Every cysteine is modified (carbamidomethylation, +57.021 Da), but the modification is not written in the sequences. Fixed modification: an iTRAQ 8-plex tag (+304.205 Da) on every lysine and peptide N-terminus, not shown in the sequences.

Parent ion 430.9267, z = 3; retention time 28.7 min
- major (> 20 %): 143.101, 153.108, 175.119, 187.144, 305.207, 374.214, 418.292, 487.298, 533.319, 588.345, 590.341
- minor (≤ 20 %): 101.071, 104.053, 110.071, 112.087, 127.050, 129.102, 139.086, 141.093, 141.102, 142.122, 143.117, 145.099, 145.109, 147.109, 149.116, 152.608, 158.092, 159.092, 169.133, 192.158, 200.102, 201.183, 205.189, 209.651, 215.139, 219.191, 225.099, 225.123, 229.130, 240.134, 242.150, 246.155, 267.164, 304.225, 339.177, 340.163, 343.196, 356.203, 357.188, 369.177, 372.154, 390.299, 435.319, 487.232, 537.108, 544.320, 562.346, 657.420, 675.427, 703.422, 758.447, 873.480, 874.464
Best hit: IDGITIQAR
Probability correct: 0.99
Mods: only the fixed ones; Matched intensity: 65%; Backbone bonds with an ion: 8 of 8; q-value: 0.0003; Observed mass: 1289.758 Da; Order not fixed by the main ion series: none
Fragment ions:
588.345	y5
590.341	b3
374.214	y3
187.144	internal IT-CO
487.298	y4
418.292	b1
175.119	y1
533.319	b2
158.092	y1-NH3
246.155	y2
101.071	Q immonium
357.188	y3-NH3
215.139	internal IT
390.299	a1
242.150	internal IQ
703.422	b4
873.480	y8
758.447	y7
356.203	y3-H2O
343.196	internal TIQ
200.102	internal QA
562.346	a3
112.087	R-NH3 immonium
229.130	y2-NH3

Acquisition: Digestion of the proteins employed trypsin. Mass spectrometer: Q Exactive.